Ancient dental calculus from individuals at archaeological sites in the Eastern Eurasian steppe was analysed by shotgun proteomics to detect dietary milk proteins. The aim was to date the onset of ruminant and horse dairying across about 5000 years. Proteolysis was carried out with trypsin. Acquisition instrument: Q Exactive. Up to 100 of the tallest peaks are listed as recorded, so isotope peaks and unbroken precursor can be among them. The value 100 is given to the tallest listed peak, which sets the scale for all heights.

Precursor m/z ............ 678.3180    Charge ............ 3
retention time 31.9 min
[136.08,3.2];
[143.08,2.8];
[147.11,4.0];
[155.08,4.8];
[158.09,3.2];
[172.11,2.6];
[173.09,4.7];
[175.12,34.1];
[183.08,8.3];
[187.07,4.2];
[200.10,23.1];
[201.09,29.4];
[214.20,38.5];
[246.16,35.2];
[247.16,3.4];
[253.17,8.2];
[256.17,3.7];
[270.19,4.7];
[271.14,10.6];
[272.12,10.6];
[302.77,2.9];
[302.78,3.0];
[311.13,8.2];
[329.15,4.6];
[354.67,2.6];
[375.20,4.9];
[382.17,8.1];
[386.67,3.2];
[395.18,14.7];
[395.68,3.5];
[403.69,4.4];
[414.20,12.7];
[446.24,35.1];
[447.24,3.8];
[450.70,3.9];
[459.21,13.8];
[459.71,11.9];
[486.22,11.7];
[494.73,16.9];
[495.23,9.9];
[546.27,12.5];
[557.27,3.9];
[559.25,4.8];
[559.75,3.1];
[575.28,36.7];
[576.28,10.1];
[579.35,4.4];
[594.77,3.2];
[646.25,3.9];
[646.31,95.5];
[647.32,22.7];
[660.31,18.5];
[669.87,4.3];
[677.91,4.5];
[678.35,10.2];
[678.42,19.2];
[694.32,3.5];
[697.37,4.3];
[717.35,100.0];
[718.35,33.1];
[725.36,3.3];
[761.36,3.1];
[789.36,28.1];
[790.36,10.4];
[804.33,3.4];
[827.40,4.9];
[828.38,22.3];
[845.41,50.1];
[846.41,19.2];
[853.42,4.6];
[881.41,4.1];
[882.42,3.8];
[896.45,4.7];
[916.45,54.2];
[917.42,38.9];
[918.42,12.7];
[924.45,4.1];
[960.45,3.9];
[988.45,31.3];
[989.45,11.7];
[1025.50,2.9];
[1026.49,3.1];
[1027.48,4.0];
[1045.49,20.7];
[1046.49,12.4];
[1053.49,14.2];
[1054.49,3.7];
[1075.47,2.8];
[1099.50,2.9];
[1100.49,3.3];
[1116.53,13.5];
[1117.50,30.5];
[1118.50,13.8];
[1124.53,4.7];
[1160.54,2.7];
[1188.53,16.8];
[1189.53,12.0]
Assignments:
- 175.12: y1 +R
- 916.45: y7
- 1045.49: y8 +E
- 1116.53: y9 +A
- 804.33: b6
- 917.42: b7 +L
- 459.21: b7 2+
- 988.45: b8 +A
- 494.73: b8 2+
- 1117.50: b9 +E
- 559.25: b9 2+
- 158.09: y1-NH3
- 1027.48: y8-H2O
- 1099.50: y9-NH3
- 450.70: b7-NH3 2+
- 486.22: b8-NH3 2+
- 1100.49: b9-NH3
- 960.45: a8
- 459.71: b7 2+ isotope
- 495.23: b8 2+ isotope
- 559.75: b9 2+ isotope
- 918.42: b7 isotope
- 989.45: b8 isotope
- 1046.49: y8 isotope
- 1118.50: b9 isotope
Potential peptides: {"MEEEERLAEQQRAEER": "highly likely"}
PTMs: none
Chemical formula: C80H133N27O33S
Intensity explained: 28%
Bond coverage: 5 of 15
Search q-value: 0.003
Neutral mass: 2031.932 Da
Residues whose order the peaks leave open: M1-R6, Q10-E15